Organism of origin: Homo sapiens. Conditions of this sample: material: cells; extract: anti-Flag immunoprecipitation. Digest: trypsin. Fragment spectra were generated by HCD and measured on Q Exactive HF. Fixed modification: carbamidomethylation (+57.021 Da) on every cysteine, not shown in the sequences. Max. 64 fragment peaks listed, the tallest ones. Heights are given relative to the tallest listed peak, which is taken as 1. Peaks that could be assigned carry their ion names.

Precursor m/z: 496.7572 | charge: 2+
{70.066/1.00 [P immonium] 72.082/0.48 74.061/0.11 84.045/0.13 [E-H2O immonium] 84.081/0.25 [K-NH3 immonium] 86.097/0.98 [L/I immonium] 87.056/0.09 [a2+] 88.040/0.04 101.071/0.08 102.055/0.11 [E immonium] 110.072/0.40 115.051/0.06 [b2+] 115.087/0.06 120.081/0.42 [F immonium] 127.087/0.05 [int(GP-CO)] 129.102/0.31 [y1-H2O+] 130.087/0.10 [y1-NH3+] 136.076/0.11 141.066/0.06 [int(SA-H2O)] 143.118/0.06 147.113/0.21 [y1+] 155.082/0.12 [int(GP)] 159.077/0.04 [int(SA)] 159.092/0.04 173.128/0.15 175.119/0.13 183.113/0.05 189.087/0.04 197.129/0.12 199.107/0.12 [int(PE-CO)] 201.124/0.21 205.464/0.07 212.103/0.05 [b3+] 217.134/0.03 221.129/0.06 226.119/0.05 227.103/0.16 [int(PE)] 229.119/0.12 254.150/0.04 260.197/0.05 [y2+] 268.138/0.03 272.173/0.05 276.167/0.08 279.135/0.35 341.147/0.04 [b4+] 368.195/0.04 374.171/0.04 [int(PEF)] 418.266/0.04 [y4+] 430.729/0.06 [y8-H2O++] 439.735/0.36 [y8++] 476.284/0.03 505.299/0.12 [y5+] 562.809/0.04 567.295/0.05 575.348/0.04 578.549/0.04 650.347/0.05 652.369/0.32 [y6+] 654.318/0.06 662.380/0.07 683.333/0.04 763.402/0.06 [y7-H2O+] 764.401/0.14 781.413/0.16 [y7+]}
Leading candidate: GGPEFSSALK (0.99)
Theoretical neutral mass: 991.4975 Da
Mass error: +2.4 ppm
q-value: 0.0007
Protein: Protein AATF (AATF, Q9NY61)
Protein's organism: Homo sapiens
Stretches of unproven order: S7-A8